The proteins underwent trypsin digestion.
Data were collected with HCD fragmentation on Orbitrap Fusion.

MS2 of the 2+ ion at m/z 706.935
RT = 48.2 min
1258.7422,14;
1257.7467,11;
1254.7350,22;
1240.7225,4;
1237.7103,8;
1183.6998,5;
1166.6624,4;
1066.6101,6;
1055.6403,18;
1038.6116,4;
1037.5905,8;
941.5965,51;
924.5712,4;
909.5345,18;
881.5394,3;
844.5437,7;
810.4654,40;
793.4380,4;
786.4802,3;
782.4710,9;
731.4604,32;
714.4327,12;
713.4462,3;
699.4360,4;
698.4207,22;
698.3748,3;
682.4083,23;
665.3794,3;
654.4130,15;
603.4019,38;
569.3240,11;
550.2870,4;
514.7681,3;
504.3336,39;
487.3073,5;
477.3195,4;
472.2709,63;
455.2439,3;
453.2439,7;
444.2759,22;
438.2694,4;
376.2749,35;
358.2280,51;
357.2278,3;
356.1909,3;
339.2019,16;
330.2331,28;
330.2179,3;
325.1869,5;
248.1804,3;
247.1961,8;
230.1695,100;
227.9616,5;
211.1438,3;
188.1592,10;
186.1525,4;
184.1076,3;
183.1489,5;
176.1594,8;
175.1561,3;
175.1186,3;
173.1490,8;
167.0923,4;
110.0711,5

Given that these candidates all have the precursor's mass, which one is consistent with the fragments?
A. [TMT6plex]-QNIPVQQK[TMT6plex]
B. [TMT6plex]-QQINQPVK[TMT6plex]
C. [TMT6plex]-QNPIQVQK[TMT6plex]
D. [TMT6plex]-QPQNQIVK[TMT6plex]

(C)
b and y ions matched in the spectrum: 10 for A, 4 for B, 14 for C and 4 for D.

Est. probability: 99%
Peak annotations: 376.2749 = y1+; 504.3336 = y2+; 603.4019 = y3+; 731.4604 = y4+; 844.5437 = y5+; 941.5965 = y6+; 1055.6403 = y7+; 358.2280 = b1+; 472.2709 = b2+; 569.3240 = b3+; 682.4083 = b4+; 810.4654 = b5+; 909.5345 = b6+; 1037.5905 = b7+; 487.3073 = y2-NH3+; 713.4462 = y4-H2O+; 714.4327 = y4-NH3+; 924.5712 = y6-NH3+; 1038.6116 = y7-NH3+; 455.2439 = b2-NH3+; 665.3794 = b4-NH3+; 793.4380 = b5-NH3+; 330.2331 = a1+; 444.2759 = a2+; 654.4130 = a4+; 782.4710 = a5+; 881.5394 = a6+; 698.4207 = parent-NH3++; 183.1489 = int PI-CO; 211.1438 = int PI; 325.1869 = int NPI; 339.2019 = int PIQ; 356.1909 = int QVQ; 438.2694 = int PIQV; 453.2439 = int NPIQ; 230.1695 = whole tag